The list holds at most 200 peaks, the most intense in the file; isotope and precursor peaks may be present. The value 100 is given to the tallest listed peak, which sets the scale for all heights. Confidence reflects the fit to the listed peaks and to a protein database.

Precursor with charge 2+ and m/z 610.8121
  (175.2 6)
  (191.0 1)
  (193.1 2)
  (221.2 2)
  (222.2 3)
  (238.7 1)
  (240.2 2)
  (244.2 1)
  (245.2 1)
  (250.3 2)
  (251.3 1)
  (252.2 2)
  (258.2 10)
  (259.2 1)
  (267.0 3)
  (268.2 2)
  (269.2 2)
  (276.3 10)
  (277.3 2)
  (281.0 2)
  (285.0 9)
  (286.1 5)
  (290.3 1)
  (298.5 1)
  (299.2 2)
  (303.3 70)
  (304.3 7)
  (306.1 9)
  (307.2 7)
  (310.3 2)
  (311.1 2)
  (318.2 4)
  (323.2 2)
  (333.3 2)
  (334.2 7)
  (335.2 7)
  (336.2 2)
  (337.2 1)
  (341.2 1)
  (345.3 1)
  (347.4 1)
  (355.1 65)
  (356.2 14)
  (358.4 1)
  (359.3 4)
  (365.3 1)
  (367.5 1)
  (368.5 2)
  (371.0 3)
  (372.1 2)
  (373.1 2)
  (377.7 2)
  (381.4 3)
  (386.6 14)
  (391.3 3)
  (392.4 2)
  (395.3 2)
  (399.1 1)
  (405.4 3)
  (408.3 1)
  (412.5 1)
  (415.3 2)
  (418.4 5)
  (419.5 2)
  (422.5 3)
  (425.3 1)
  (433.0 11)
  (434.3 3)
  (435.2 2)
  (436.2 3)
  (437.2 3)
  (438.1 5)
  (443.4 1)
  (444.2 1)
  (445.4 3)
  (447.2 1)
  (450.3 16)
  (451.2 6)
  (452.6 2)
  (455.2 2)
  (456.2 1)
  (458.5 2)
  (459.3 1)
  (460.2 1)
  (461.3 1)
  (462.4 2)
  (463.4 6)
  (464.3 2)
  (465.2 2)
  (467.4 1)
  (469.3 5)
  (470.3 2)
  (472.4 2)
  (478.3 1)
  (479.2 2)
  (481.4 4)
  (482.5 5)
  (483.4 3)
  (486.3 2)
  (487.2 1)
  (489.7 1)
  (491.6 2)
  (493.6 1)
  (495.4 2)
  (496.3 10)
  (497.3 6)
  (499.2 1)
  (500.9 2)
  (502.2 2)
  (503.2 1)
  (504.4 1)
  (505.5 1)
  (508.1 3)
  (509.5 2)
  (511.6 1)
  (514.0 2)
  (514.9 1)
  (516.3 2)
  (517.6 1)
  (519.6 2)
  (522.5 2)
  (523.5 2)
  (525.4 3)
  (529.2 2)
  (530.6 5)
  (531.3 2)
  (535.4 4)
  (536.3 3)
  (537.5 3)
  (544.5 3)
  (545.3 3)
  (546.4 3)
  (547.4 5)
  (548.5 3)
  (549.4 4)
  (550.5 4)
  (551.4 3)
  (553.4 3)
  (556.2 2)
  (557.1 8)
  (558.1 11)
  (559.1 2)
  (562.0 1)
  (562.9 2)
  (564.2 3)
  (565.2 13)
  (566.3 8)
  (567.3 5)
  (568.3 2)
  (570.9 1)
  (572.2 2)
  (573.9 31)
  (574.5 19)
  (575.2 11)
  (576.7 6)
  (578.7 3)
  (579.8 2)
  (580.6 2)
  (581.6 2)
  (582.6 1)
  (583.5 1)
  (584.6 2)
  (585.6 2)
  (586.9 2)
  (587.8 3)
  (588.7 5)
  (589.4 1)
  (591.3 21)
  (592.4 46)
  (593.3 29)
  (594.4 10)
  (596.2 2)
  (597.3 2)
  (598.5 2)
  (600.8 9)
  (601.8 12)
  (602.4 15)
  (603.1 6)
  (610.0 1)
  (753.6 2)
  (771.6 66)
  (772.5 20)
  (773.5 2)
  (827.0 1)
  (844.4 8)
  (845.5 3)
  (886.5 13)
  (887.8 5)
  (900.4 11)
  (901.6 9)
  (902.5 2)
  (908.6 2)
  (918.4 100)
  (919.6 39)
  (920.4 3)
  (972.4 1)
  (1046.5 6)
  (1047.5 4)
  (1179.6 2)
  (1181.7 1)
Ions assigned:
y1 +R 175.2
y2 +K 303.3
y3 +D 418.4
y6 +PQK 771.6
y6^2+ 386.6
y7 +D 886.5
b2 +(+57.02)-NY 335.2
b3 +D 450.3
b4 +P 547.4
b7 +QKD 918.4
b8 +K 1046.5
b2-NH3 318.2
b7-H2O 900.4
precursor-H2O^2+ 601.8
y3 isotope 419.5
b3 isotope 451.2
y6 isotope 772.5
b7 isotope 919.6
b8 isotope 1047.5
Proposed peptide: (+57.02)-NYDPQKDKR
Probability correct: 70%
Close rivals: none in contention

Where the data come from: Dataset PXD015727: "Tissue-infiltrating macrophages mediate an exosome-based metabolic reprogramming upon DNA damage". The sample originates from Mus musculus. The protease used was trypsin. MS/MS acquired on LTQ Orbitrap. The fragment scans are low resolution (about ±0.5 m/z).